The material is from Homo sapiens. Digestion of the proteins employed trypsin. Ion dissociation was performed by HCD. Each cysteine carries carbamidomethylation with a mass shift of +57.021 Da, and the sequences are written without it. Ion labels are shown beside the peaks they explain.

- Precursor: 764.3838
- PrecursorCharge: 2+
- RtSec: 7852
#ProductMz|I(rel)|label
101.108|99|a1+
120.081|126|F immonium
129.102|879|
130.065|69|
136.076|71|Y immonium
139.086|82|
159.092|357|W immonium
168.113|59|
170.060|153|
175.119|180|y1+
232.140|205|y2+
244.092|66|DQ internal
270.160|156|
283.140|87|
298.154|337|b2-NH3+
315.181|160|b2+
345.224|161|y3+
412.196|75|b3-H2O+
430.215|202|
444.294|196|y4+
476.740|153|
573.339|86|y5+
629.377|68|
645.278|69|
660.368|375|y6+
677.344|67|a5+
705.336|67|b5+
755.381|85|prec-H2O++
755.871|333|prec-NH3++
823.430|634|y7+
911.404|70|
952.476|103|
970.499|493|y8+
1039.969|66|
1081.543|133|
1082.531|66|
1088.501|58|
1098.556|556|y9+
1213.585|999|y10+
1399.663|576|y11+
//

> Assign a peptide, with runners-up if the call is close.
KWDQFYSEVLGR (almost certain)

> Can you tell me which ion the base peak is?
m/z 1213.585 is due to y10+, that is, the last 10 residues (DQFYSEVLGR), charge 1+.